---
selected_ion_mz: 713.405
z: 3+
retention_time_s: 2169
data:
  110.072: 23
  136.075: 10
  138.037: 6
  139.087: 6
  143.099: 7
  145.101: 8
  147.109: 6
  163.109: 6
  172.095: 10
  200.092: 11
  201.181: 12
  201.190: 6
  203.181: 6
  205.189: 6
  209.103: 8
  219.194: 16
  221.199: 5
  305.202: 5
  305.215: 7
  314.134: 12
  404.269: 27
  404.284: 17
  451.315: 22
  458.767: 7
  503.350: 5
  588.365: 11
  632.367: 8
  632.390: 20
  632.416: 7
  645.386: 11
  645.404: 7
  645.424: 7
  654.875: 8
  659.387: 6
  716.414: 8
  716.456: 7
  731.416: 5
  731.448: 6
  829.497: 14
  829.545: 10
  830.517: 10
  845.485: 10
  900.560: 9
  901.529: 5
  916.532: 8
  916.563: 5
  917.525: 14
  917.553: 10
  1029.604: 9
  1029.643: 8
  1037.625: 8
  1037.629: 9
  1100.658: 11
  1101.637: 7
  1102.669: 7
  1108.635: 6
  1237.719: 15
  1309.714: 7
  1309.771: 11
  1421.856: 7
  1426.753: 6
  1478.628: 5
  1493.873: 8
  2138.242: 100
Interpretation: [iTRAQ8plex]-VVEVNALAHALAGHK[iTRAQ8plex] with an M+1 precursor [very likely]
Formula: C82[13C]14H161N27[15N]2O25
Calculated mass: 2136.2629 Da
Share of listed intensity explained: 36%
Cleavages seen: 14 of 14
Precursor neutral mass: 2137.193 Da (M+1 peak)
Order not shown by the fragments: none
Assigned peaks:
* 110.07 = imm(H)
* 305.22 = tag ion
* 404.28 = b1
* 451.32 = y1
* 503.35 = b2
* 588.37 = y2
* 632.39 = b3
* 645.40 = y3
* 654.88 = b10++
* 716.46 = y4
* 731.45 = b4
* 829.50 = y5
* 845.49 = b5
* 900.56 = y6
* 916.53 = b6
* 917.53 = b6 isotope
* 1029.64 = b7
* 1037.63 = y7
* 1100.66 = b8
* 1108.64 = y8
* 1237.72 = b9
* 1421.86 = b11

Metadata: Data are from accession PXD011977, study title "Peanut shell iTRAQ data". The sample analysed here came from Arachis hypogaea. Sample conditions: run type: fraction series; material: shell; extract: high-pH reversed-phase peptide fraction; itraq channels: mixed treatment conditions. Protein digestion was performed with trypsin. Tandem mass spectra were obtained on TripleTOF 5600.